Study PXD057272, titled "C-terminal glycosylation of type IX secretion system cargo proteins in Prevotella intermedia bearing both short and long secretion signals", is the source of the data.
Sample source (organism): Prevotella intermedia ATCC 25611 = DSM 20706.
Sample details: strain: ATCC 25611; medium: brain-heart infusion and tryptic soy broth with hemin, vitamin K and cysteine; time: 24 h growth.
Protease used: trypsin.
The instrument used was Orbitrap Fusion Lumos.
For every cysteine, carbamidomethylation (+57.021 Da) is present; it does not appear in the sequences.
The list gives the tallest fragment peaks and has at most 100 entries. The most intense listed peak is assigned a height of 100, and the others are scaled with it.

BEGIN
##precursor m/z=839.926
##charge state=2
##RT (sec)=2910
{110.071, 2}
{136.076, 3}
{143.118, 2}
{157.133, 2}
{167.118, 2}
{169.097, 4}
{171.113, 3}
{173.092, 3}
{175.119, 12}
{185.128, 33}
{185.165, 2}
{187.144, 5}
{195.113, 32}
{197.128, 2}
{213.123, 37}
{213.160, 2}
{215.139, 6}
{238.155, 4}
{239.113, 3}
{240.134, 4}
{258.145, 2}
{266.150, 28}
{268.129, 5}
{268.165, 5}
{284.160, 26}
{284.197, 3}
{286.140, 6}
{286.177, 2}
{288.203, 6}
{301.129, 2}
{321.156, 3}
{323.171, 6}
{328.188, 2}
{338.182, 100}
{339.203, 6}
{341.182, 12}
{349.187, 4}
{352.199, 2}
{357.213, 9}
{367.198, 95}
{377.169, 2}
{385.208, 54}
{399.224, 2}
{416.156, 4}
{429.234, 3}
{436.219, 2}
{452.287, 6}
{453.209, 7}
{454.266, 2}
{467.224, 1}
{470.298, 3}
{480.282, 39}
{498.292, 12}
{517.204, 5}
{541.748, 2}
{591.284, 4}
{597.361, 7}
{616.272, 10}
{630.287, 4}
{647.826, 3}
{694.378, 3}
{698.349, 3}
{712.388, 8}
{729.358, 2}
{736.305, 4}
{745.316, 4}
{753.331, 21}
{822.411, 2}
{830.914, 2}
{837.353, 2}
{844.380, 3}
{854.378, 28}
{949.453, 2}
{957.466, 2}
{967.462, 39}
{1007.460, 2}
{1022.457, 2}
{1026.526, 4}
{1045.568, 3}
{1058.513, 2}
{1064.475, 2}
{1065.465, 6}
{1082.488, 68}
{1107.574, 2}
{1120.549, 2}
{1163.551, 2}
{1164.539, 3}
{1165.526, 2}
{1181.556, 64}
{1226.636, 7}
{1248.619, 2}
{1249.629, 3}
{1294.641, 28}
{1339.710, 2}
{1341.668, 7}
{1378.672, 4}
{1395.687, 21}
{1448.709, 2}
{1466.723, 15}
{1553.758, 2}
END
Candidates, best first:
1. (+26)-VSATLVDLTHYDYR | 0.90
Calculated monoisotopic mass: 1677.8362 Da
Cleavages seen: 13 of 13
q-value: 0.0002
Assigned peaks: 175.119 (y1) | 338.182 (y2) | 453.209 (y3) | 616.272 (y4) | 753.331 (y5) | 854.378 (y6) | 967.462 (y7) | 1082.488 (y8) | 541.748 (y8++) | 1181.556 (y9) | 591.284 (y9++) | 1294.641 (y10) | 647.826 (y10++) | 1395.687 (y11) | 698.349 (y11++) | 1466.723 (y12) | 1553.758 (y13) | 213.123 (b2) | 284.160 (b3) | 385.208 (b4) | 498.292 (b5) | 597.361 (b6) | 712.388 (b7) | 1226.636 (b11) | 1341.668 (b12) | 321.156 (y2-NH3) | 736.305 (y5-NH3) | 837.353 (y6-NH3) | 949.453 (y7-H2O) | 1064.475 (y8-H2O) | 1065.465 (y8-NH3) | 1163.551 (y9-H2O) | 1164.539 (y9-NH3) | 1378.672 (y11-NH3) | 1448.709 (y12-H2O) | 195.113 (b2-H2O) | 266.150 (b3-H2O) | 367.198 (b4-H2O) | 480.282 (b5-H2O) | 694.378 (b7-H2O) | 1045.568 (b10-H2O) | 185.128 (a2) | 357.213 (a4) | 470.298 (a5) | 830.914 (precursor-H2O++) | 173.092 (internal-AT) | 185.165 (internal-LV-CO) | 187.144 (internal-TL-CO) | 197.128 (internal-TL-H2O) | 213.160 (internal-LV) | 215.139 (internal-TL) | 239.113 (internal-TH) | 268.165 (internal-ATL-H2O) | 286.177 (internal-ATL) | 301.129 (internal-HY) | 328.188 (internal-LVD) | 352.199 (internal-LTH) | 416.156 (internal-HYD) | 429.234 (internal-TLVD) | 467.224 (internal-DLTH) | 517.204 (internal-THYD) | 110.071 (H immonium) | 136.076 (Y immonium)